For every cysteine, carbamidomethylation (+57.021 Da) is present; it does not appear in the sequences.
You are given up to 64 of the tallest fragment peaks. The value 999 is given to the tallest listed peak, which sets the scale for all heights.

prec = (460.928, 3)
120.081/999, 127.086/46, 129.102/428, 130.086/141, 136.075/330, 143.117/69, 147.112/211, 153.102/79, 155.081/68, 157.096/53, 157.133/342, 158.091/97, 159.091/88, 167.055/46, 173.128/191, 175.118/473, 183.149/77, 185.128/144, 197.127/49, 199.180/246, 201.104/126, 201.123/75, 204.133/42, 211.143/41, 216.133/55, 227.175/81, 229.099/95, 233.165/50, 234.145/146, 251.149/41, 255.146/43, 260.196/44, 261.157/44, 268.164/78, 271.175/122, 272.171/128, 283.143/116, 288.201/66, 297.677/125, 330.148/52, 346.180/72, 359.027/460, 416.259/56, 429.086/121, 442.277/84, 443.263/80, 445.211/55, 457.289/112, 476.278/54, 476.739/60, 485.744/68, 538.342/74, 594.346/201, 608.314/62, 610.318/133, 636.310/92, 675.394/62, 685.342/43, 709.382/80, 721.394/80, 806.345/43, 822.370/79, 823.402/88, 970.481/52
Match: TSQIYLHHILR (near certain)
Mods: none; Protein match: Guanine nucleotide exchange factor subunit RIC1 (Ric1, Q69ZJ7); Protein's organism: Mus musculus; Order taken from the database: T1-I4, Y5-L6, H8-I9
Assigned peaks:
136.075 → Y immonium
158.091 → y_1-NH3
175.118 → y_1
261.157 → y_4-NH3++
271.175 → y_2-NH3
288.201 → y_2
476.278 → y_7++
538.342 → y_4
675.394 → y_5

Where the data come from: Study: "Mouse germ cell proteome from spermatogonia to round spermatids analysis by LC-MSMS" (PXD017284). The sample was taken from Mus musculus. The protease used was trypsin. The instrument was Q Exactive HF, and the fragmentation method was HCD.